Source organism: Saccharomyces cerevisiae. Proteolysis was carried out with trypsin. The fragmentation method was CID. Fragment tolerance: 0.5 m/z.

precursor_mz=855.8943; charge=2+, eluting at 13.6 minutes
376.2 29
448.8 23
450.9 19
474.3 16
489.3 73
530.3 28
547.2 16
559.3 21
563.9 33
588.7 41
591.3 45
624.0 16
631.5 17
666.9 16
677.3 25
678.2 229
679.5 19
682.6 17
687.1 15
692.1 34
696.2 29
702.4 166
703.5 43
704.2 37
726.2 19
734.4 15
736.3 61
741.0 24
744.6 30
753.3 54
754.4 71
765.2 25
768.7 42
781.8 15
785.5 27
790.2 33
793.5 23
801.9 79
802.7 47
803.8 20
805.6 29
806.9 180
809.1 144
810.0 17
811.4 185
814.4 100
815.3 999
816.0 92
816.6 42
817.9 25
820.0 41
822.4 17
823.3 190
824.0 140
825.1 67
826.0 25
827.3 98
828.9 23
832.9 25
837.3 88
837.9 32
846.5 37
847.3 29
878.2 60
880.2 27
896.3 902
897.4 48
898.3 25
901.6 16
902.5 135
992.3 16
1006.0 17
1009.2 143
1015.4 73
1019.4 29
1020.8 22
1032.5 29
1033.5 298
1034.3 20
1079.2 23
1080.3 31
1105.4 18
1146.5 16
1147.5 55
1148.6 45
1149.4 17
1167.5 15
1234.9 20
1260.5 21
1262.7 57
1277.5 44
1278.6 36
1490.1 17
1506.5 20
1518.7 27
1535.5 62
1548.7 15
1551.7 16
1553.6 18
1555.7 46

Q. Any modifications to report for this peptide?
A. Yes; an iTRAQ 8-plex tag on the N-terminus.

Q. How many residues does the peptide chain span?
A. Number of residues: 13.

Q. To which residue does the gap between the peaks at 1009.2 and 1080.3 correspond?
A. Taking the difference yields 71.1, in agreement with alanine (A), residue mass 71.0.

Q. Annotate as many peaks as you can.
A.
- 678.2: y(6)
- 809.1: y(7) +M
- 896.3: y(8) +S
- 1009.2: y(9) +I
- 1080.3: y(10) +A
- 530.3: b(2) +(itraq8)-PQ
- 702.4: b(4) +TA
- 815.3: b(5) +I
- 902.5: b(6) +S
- 1033.5: b(7) +M
- 1147.5: b(8) +N
- 1262.7: b(9) +D
- 878.2: y(8)-H2O
- 1015.4: b(7)-H2O
- 703.5: b(4) M+1
- 810.0: y(7) M+1
- 897.4: y(8) M+1
- 1034.3: b(7) M+1
- 1148.6: b(8) M+1

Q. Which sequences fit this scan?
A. (itraq8)-PQTAISMNDEDDA
ID confidence: 0.99

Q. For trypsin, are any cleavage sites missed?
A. No missed sites.